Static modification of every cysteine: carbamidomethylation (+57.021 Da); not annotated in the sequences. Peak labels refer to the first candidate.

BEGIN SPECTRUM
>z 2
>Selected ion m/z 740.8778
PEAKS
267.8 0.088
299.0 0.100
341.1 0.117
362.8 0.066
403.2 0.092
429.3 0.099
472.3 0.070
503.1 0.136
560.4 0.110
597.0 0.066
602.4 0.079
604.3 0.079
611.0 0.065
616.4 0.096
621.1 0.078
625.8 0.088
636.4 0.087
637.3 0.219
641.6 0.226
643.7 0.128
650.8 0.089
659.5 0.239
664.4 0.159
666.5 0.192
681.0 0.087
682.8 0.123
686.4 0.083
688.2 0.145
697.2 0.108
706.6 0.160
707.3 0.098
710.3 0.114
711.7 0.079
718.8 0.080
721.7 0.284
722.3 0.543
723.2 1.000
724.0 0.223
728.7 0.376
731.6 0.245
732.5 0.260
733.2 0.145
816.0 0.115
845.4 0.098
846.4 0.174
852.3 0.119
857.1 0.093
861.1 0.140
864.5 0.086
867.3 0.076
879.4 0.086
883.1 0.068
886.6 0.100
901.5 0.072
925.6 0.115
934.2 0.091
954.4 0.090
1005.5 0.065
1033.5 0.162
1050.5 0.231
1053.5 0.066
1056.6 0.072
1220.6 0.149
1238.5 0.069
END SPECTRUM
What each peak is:
- a4, 403.2
- y4-H2O, 472.3
- y10²⁺, 611.0
- y5, 637.3
- y11²⁺, 659.5
- y7-H2O, 846.4
- y7, 864.5
- y8-NH3, 1033.5
- y8, 1050.5
- y10, 1220.6
Sequence: YPGLWQVFLDDK
Estimated confidence: 0.90
Next best: -
Share of listed intensity explained: 16%
Bonds covered: 5 of 11
Taxon: Ceratopteris richardii
Observed mass: 1479.741 Da

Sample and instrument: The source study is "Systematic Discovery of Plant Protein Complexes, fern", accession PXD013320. Biological source: Ceratopteris richardii. Sample details: run type: fraction series; material: frond extract; extract: native extract, size exclusion chromatography. The digest was prepared with trypsin. Instrument | Orbitrap Fusion. Fragments were measured at unit resolution, so match them within 0.5 m/z.